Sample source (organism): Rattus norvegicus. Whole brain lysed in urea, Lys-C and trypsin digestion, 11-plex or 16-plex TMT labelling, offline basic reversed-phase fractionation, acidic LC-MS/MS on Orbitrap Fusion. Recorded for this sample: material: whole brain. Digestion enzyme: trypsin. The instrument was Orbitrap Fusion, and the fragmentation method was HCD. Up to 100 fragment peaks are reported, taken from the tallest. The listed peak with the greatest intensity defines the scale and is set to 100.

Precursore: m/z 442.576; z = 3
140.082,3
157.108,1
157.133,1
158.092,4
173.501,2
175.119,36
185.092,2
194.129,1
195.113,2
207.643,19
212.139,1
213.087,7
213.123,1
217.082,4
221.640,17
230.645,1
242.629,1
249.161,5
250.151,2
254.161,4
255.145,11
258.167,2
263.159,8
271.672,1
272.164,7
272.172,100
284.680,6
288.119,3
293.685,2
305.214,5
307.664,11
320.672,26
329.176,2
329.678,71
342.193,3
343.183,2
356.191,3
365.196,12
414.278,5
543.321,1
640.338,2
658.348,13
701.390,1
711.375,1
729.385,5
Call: [+304.2071]-HTDAIPDPR - almost certain, 99%
PTMs: a TMTpro tag on the N-terminus | Calculated mass: 1324.7060 Da | Backbone bonds with an ion: 7 of 8 | From protein: Sarcoplasmic/endoplasmic reticulum calcium ATPase 3 (Atp2a3, P18596) | Observed mass: 1324.706 Da
Peak identities: 272.172 (y2), 329.678 (b3++), 175.119 (y1), 320.672 (b3-H2O++), 221.640 (b1++), 658.348 (b3), 365.196 (b4++), 255.145 (y2-NH3), 263.159 (b2-H2O++), 213.087 (int PD), 272.164 (b2++), 729.385 (b4), 305.214 (intact tag), 414.278 (a1), 254.161 (y2-H2O), 217.082 (int TD), 158.092 (y1-NH3), 356.191 (b4-H2O++), 288.119 (int TDA), 185.092 (int PD-CO), 640.338 (b3-H2O), 242.629 (y4++), 543.321 (b2), 157.108 (y1-H2O), 701.390 (a4), 711.375 (b4-H2O)